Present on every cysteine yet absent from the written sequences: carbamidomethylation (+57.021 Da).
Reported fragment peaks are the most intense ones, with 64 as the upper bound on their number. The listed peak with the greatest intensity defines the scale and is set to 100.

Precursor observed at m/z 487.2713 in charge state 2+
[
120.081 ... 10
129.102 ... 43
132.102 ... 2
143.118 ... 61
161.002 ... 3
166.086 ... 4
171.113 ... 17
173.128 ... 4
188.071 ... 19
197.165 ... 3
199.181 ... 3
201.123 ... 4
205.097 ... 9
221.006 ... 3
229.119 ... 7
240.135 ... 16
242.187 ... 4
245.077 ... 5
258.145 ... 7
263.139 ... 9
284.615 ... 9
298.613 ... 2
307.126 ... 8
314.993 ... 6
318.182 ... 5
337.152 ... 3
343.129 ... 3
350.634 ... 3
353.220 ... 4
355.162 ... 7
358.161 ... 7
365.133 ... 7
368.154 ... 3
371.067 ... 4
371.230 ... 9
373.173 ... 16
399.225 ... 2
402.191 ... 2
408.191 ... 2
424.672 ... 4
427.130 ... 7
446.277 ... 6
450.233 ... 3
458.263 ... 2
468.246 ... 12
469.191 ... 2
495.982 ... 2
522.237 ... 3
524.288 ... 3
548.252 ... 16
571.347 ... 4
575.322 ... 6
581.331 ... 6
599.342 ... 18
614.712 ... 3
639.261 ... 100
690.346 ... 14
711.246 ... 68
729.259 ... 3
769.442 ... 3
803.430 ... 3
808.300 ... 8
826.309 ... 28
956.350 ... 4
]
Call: GLIDEKIW [98%]
Formula: C46H72N10O13 | Monoisotopic mass: 972.5280 Da | Explained intensity: 20% | From protein: Serine carboxypeptidase ctsa-1.1 (ctsa-1.1, P52717) | Observed mass: 972.528 Da
Peaks accounted for: 143.118 is a2 | 171.113 is b2 | 690.346 is y5 | 371.230 is a4 | 205.097 is y1 | 446.277 is y3 | 575.322 is y4 | 318.182 is y2 | 803.430 is y6 | 769.442 is b7 | 399.225 is b4

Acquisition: The sample was sourced from Caenorhabditis elegans. Sample details: strain: syp-4::ha(ie29); gfp::cosa-1(meIs8); genotype: HA-tagged SYP-4, GFP-tagged COSA-1; material: meiotic nuclei from germline; time: young adult (48 hours after L1); medium: peptone-enriched nematode growth medium with E. coli OP50; treatment: bait: anti-HA antibody (SYP-4::HA); extract: anti-HA immunoprecipitation, in-gel digestion. The protein sample was treated with chymotrypsin for digestion.